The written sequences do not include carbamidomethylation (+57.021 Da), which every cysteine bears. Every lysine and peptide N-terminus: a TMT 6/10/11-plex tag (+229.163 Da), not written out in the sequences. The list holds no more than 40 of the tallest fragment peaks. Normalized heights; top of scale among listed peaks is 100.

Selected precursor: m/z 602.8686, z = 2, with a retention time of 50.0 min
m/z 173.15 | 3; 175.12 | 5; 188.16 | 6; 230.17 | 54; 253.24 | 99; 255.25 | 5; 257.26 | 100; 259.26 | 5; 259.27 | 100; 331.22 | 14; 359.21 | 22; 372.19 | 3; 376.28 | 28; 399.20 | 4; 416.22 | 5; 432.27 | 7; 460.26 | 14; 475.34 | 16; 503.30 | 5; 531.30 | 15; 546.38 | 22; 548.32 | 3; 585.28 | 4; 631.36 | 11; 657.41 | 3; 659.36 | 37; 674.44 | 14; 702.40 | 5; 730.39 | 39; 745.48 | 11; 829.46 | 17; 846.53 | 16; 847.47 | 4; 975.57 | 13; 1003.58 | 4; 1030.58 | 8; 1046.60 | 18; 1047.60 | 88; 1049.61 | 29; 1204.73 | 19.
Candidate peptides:
  ETAQAVK: firm
Molecular formula: C47[13C]8H95N11[15N]2O16 | Precursor mass error: -0.2 ppm | Matched intensity: 43% | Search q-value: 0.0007 | Order not shown by the fragments: none
Marked peaks: y_1 376.28 | y_2 475.34 | y_3 546.38 | y_4 674.44 | y_5 745.48 | y_6 846.53 | b_1 359.21 | b_2 460.26 | b_3 531.30 | b_4 659.36 | b_5 730.39 | b_6 829.46 | y_4-NH3 657.41 | a_1 331.22 | a_2 432.27 | a_3 503.30 | a_4 631.36 | a_5 702.40 | parent 1204.73 | int. TAQA 372.19 | cleaved tag 230.17

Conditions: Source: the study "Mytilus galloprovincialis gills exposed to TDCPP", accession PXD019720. The specimen is from Mytilus galloprovincialis. The proteins underwent trypsin digestion. Run on LTQ Orbitrap Elite.